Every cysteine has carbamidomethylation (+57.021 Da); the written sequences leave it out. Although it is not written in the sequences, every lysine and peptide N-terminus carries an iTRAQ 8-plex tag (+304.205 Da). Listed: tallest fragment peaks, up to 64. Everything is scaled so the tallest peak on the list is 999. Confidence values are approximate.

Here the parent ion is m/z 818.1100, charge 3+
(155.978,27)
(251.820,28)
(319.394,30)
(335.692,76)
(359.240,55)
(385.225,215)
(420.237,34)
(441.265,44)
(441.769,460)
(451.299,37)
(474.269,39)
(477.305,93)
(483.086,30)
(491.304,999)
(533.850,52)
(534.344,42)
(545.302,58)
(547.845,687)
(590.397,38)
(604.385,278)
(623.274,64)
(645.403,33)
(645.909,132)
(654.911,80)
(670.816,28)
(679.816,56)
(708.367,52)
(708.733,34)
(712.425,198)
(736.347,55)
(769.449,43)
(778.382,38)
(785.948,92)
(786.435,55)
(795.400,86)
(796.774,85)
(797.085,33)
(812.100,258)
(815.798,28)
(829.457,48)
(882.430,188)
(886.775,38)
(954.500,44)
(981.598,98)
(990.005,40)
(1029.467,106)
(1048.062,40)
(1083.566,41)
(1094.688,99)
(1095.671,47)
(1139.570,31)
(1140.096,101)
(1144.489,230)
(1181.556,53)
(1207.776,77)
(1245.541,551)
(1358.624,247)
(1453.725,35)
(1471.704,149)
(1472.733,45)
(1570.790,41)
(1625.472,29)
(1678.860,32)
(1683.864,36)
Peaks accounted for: b3++ at 335.69; y3+ at 359.24; b4++ at 385.23; b1+ at 420.24; b5++ at 441.77; y4+ at 474.27; b6++ at 491.30; y5+ at 545.30; b7++ at 547.85; b8++ at 604.39; y11++ at 623.27; b9-H2O++ at 645.91; b9++ at 654.91; y12-H2O++ at 670.82; y12++ at 679.82; y6+ at 708.37; b10++ at 712.43; y13++ at 736.35; b4+ at 769.45; y7-NH3+ at 778.38; b11++ at 785.95; y7+ at 795.40; precursor-CH4SO+++ at 796.77; precursor-H2O+++ at 812.10; b12++ at 829.46; y8+ at 882.43; b14++ at 954.50; b6+ at 981.60; y9+ at 1029.47; b7+ at 1094.69; y10+ at 1144.49; b8+ at 1207.78; y11+ at 1245.54; y12+ at 1358.62; y13+ at 1471.70; y14+ at 1570.79; y15+ at 1683.86
Call: DLHVLVILTDM[Oxidation]SSYADALR, probability 99%
Modified residues: oxidation on M11; Molecular formula: C101[13C]7H178N27[15N]O34S; Calculated mass: 2451.2986 Da; Share of listed intensity explained: 84%; Backbone bonds with an ion: 15 of 18; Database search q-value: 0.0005; Protein match: Vacuolar proton pump subunit B (PHATRDRAFT_24978, B7FQQ8); Taxon: Phaeodactylum tricornutum; Neutral mass: 2451.308 Da; Order taken from the database: L2-H3, A17-R19

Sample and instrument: The material is from Phaeodactylum tricornutum. The sample: material: cells. For digestion, trypsin was used. Mass spectrometer: LTQ Orbitrap Velos.